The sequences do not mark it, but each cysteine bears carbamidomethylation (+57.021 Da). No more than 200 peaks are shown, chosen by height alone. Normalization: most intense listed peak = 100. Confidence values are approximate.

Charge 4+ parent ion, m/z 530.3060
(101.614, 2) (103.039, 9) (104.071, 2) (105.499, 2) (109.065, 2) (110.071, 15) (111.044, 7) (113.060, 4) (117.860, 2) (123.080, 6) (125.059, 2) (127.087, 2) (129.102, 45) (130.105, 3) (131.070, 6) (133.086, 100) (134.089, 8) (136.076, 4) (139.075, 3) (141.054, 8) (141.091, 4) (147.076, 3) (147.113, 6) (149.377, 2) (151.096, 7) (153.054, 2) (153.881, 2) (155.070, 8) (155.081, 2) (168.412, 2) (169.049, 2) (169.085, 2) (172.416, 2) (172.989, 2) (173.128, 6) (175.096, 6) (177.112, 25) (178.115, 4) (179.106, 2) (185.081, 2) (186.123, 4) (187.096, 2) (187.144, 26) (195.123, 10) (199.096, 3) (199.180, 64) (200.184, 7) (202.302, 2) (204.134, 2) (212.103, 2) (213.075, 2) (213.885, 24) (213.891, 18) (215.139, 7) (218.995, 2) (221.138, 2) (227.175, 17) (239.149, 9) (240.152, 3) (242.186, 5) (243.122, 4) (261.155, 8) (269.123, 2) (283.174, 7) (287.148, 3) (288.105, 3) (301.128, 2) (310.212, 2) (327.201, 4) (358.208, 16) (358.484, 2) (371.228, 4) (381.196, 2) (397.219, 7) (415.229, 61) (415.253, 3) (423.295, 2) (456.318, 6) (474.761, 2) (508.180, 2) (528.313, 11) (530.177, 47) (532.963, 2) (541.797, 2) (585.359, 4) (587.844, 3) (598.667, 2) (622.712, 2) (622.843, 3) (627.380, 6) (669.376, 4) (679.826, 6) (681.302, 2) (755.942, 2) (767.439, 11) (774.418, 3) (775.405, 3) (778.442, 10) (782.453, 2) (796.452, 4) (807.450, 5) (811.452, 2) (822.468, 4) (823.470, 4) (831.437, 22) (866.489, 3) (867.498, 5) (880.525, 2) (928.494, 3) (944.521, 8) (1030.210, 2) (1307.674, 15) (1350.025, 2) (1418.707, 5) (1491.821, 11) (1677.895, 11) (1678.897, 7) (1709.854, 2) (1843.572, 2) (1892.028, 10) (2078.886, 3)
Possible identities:
1. LLTLKIEPEHIGM[+15.9949]VIGPGGK (very high)
Chemical formula: C96H164N24O27S | Error: +1.4 ppm | Intensity explained: 42% | Protein: Polyribonucleotide nucleotidyltransferase (pnp, P72659) | Position in protein: 566-585 | Protein's organism: Synechocystis sp. | Order taken from the database: T3-L4, I6-E7, P8-H10
Ion assignments:
110.071: imm H
129.102: y1-H2O
130.105: y1-H2O iso1
147.113: y1
186.123: y2-H2O
199.180: a2
200.184: a2 iso1
204.134: y2
212.103: int GPG
227.175: b2
261.155: y3
269.123: int GPGG
310.212: b3-H2O
358.208: y4
371.228: int KIE
415.229: y5
423.295: b4-H2O
456.318: int LTLK
528.313: y6
587.844: b10^2
627.380: y7
681.302: int PEHIGM[+15.9949]
767.439: y9-CH4SO
774.418: y8
775.405: y15^2
831.437: y9
880.525: y10-CH4SO
944.521: y10
1307.674: y13
1418.707: y14-H2O
1491.821: b13
1677.895: y16
1678.897: y16 iso1
1892.028: y18

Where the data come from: Species sampled: Synechocystis sp. PCC 6803. Sample conditions: strain: PCC 6803 wild type; material: cells; genotype: wild type carrying rhamnose-inducible FLAG-tagged protein plasmid; medium: CD medium, high-density cultivation; time: 24 h after rhamnose induction; extract: anti-FLAG co-immunoprecipitation eluate. Peptides were generated by digestion with trypsin. The spectra were recorded on Q Exactive HF. These are deconvoluted peaks, so an ion of higher charge, the precursor included, can appear at its 1+ m/z.